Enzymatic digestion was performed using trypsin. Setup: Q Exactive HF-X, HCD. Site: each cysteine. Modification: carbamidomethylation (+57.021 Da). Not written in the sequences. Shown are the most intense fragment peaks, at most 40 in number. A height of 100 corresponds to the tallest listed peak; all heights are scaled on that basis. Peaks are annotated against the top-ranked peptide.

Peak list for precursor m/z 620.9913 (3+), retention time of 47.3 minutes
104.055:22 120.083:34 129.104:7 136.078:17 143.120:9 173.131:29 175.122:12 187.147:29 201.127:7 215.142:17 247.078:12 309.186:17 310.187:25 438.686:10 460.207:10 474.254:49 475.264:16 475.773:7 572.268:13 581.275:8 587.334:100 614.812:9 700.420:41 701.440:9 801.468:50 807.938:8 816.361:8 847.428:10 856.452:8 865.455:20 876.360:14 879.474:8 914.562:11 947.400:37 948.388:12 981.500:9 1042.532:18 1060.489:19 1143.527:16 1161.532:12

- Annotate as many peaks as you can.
  175.122 y1, 587.334 y5, 700.420 y6, 801.468 y7, 914.562 y8, 807.938 y14++, 865.455 y15++, 247.078 b2, 876.360 b7, 438.686 b7++, 947.400 b8, 1060.489 b9, 1161.532 b10, 581.275 b10++, 856.452 y15-H2O++, 1143.527 b10-H2O, 572.268 b10-H2O++, 187.147 LT-CO internal, 215.142 LT internal, 104.055 imm. M

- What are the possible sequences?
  {"MDETRNEALTILNNAR": "confident"}